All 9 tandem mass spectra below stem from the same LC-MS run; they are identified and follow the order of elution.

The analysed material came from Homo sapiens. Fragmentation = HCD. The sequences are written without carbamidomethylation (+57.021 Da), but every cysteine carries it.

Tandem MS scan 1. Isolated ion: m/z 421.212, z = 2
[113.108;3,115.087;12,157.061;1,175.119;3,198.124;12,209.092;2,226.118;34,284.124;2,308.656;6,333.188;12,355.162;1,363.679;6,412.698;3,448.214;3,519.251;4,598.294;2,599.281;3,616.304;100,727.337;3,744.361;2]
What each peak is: y_1 +R (175.119), y_3 +AS (333.188), y_4 +D (448.214), y_5 +A (519.251), y_6 +P (616.304), y_6^2+ (308.656), y_7 +Q (744.361), b_2 +PQ (226.118), y_6-H2O (598.294), y_6-NH3 (599.281), y_7-NH3 (727.337), y_7-H2O^2+ (363.679), b_2-NH3 (209.092), a_2 (198.124), precursor-NH3^2+ (412.698), PAD internal (284.124), PADA internal (355.162)
Putative IDs:
* PQPADASR (0.99)
Modified residues: none; Formula: C34H56N12O13; Explained intensity: 92%

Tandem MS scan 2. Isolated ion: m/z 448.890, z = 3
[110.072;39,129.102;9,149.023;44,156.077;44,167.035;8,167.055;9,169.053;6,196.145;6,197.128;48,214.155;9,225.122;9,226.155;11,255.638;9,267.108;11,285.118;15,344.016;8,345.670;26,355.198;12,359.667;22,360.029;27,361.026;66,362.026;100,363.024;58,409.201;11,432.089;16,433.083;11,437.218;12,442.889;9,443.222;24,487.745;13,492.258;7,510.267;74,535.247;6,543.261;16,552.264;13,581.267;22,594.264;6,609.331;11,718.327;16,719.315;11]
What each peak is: y_1 +H (156.077), y_2 +E (285.118), y_4 +PK (510.267), y_4^2+ (255.638), y_5 +V (609.331), y_8^2+ +NNH (487.745), y_9^2+ +E (552.264), y_2-H2O (267.108), y_4-H2O (492.258), y_9-H2O^2+ (543.261), b_2-NH3 (225.122), b_5-H2O (581.267), b_6-H2O (718.327), b_6-NH3 (719.315), b_6-H2O^2+ (359.667), b_7-H2O^2+ (409.201), a_2 (214.155), precursor-H2O^3+ (442.889), precursor-NH3^3+ (443.222), VP internal (197.128), PK internal (226.155), PKE internal (355.198), Imm-H (110.072)
Putative IDs:
* QLENNHVPKEH (0.90)
Modified residues: none; Formula: C57H89N19O19; Explained intensity: 52%

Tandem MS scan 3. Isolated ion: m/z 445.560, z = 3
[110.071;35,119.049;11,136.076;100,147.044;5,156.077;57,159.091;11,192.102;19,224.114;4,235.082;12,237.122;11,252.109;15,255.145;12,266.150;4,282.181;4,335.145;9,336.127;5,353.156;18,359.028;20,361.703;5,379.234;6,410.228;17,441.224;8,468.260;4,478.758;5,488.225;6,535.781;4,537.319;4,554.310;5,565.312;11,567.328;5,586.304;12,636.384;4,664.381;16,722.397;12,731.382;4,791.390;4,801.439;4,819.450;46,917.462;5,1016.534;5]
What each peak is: y_1 +H (156.077), y_2 +V (255.145), y_3 +W (441.224), y_4 +L (554.310), y_6 +PA (722.397), y_6^2+ (361.703), y_7 +P (819.450), y_7^2+ (410.228), y_8^2+ +H (478.758), y_9^2+ +N (535.781), y_10^2+ +T (586.304), a_2 (237.122), NH-CO internal (224.114), NH internal (252.109), PPA internal (266.150), PAL internal (282.181), TNH-H2O internal (335.145), TNH internal (353.156), PPAL internal (379.234), PALW internal (468.260), PPALW internal (565.312), PALWV internal (567.328), PPALWV internal (664.381), Imm-H (110.071), Imm-Y (136.076), Imm-W (159.091)
Putative IDs:
* YTNHPPALWVH (0.99)
Modified residues: none; Formula: C64H87N17O15; Explained intensity: 80%

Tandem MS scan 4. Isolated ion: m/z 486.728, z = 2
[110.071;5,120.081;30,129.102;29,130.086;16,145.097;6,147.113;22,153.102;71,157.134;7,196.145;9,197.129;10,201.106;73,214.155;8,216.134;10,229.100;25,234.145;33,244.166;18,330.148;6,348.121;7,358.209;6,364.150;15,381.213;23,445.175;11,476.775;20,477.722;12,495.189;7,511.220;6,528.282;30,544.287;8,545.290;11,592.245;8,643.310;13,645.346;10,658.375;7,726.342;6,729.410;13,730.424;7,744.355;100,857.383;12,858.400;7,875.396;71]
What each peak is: y_1 +K (147.113), y_2 +S (234.145), y_3 +F (381.213), y_4 +F (528.282), y_5 +D (643.310), y_6 +T (744.355), y_7 +M (875.396), b_2 +PM (229.100), b_3 +T (330.148), b_4 +D (445.175), b_5 +F (592.245), y_1-H2O (129.102), y_1-NH3 (130.086), y_2-H2O (216.134), y_6-H2O (726.342), y_7-H2O (857.383), a_2 (201.106), precursor-H2O^2+ (477.722), MTD internal (348.121), TDF internal (364.150), MTDF internal (495.189), TDFF internal (511.220), Imm-F (120.081)
Putative IDs:
* PMTDFFSK (0.99)
Modified residues: none; Formula: C45H65N9O13S; Explained intensity: 72%

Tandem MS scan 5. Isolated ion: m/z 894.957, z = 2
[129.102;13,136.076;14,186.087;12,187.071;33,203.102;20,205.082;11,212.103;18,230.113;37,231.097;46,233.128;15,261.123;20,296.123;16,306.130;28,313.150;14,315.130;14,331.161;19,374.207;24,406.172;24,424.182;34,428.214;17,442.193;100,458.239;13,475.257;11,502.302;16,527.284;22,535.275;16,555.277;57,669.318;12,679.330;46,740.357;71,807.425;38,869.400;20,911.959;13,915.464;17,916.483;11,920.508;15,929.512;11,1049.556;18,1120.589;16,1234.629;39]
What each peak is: y_2 +EG (205.082), y_3 +T (306.130), y_6 +PYI (679.330), y_7 +K (807.425), y_8 +L (920.508), y_9 +E (1049.556), y_10 +A (1120.589), y_11 +N (1234.629), b_4 (442.193), b_5 +I (555.277), b_6 +N (669.318), b_7 +A (740.357), b_8 +E (869.400), y_2-H2O (187.071), b_3-H2O (296.123), b_4-H2O (424.182), a_5 (527.284), NA internal (186.087), TT internal (203.102), TQ-H2O internal (212.103), TQ internal (230.113), TE internal (231.097), PY-CO internal (233.128), PY internal (261.123), TTQ-H2O internal (313.150), NAE internal (315.130), TTQ internal (331.161), PYI internal (374.207), INAE internal (428.214), PYIT internal (475.257), LKPY internal (502.302), Imm-Y (136.076)
Putative IDs:
* [Gln->pyro-Glu]-QTTQINAELKPYITEG (0.99)
Modified residues: cyclisation to pyroglutamate on the N-terminus; Formula: C79H125N19O28; Explained intensity: 88%

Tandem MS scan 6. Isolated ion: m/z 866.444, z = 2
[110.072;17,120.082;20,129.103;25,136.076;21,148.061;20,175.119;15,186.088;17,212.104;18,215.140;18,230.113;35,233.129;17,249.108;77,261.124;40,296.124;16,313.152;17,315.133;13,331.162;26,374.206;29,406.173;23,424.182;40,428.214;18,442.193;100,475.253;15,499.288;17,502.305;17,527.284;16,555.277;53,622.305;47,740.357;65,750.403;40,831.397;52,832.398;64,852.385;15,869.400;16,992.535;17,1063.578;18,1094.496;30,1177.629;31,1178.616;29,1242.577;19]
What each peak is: y_1 +E (148.061), y_2 +T (249.108), y_5 +PYI (622.305), y_6 +K (750.403), y_8 +EL (992.535), b_4 (442.193), b_5 +I (555.277), b_7 +NA (740.357), b_8 +E (869.400), b_3-H2O (296.124), b_4-H2O (424.182), a_5 (527.284), NA internal (186.088), TQ-H2O internal (212.104), IT internal (215.140), TQ internal (230.113), PY-CO internal (233.129), PY internal (261.124), TTQ-H2O internal (313.152), TTQ internal (331.162), PYI internal (374.206), INAE internal (428.214), PYIT internal (475.253), LKPY internal (502.305), Imm-Y (136.076)
Putative IDs:
* [Gln->pyro-Glu]-QTTQINAELKPYITE (0.99)
Modified residues: cyclisation to pyroglutamate on the N-terminus; Formula: C77H122N18O27; Explained intensity: 67%

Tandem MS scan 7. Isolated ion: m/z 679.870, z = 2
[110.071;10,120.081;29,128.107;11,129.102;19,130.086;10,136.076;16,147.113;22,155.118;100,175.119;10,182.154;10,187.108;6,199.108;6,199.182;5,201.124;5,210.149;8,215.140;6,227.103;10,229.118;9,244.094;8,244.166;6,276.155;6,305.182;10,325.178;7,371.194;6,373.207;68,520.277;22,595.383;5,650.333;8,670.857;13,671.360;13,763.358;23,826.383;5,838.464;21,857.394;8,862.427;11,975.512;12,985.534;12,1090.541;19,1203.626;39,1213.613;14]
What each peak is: y_1 +K (147.113), y_2 +E (276.155), y_3 +P (373.207), y_4 +F (520.277), y_6 +NE (763.358), y_7 +V (862.427), y_8 +L (975.512), y_9 +D (1090.541), y_10 +L (1203.626), y_1-H2O (129.102), y_1-NH3 (130.086), a_1 (128.107), precursor-H2O^2+ (670.857), PE-CO internal (199.108), LD-CO internal (201.124), PE internal (227.103), LD internal (229.118), NE internal (244.094), Imm-F (120.081), precursor-H2O^2+ M+1 (671.360)
Putative IDs:
* [Acetyl]-ILDLVNEFPEK (0.90)
Modified residues: acetylation on the N-terminus; Formula: C63H99N13O20; Explained intensity: 57%

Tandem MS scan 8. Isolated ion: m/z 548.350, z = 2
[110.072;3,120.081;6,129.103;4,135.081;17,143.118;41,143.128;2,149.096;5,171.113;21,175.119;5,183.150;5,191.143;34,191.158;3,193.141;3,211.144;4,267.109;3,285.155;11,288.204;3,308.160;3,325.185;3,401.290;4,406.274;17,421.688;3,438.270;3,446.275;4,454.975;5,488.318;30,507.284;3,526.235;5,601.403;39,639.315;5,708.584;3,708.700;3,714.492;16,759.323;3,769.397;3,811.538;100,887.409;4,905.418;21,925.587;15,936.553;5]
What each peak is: y_1 +R (175.119), y_2 +L (288.204), y_3 +I (401.290), y_4 +S (488.318), y_5 +L (601.403), y_6 +L (714.492), y_7 +P (811.538), y_7^2+ (406.274), y_8 +N (925.587), b_2 +GI (171.113), b_3 +N (285.155), a_2 (143.118), PL-CO internal (183.150), PL internal (211.144), INP internal (325.185), INPL internal (438.270)
Putative IDs:
* GINPLLSILR (0.99)
Modified residues: none; Formula: C50H90N14O13; Explained intensity: 68%

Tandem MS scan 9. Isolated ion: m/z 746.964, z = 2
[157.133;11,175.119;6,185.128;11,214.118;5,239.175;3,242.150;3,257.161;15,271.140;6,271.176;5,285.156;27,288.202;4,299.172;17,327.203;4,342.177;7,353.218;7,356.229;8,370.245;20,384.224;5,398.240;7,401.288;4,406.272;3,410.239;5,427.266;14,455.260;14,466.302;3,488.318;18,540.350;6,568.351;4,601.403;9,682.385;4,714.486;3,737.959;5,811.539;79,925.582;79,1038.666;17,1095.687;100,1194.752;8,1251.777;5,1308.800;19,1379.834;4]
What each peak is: y_1 +R (175.119), y_2 +L (288.202), y_3 +I (401.288), y_4 +S (488.318), y_5 +L (601.403), y_6 +L (714.486), y_7 +P (811.539), y_7^2+ (406.272), y_8 +N (925.582), y_9 +I (1038.666), y_10 +G (1095.687), y_11 +V (1194.752), y_12 +G (1251.777), y_13 +G (1308.800), y_14 +A (1379.834), b_2 +IA (185.128), b_3 +G (242.150), b_4 +G (299.172), b_5 +V (398.240), b_6 +G (455.260), b_7 +I (568.351), b_8 +N (682.385), y_2-NH3 (271.176), a_2 (157.133), a_5 (370.245), a_6 (427.266), a_7 (540.350), precursor-H2O^2+ (737.959), GGV internal (214.118), GGVG internal (271.140), GIN internal (285.156), GVGI internal (327.203), VGIN internal (384.224)
Putative IDs:
* IAGGVGINPLLSILR (0.99)
Modified residues: none; Formula: C68H121N19O18; Explained intensity: 92%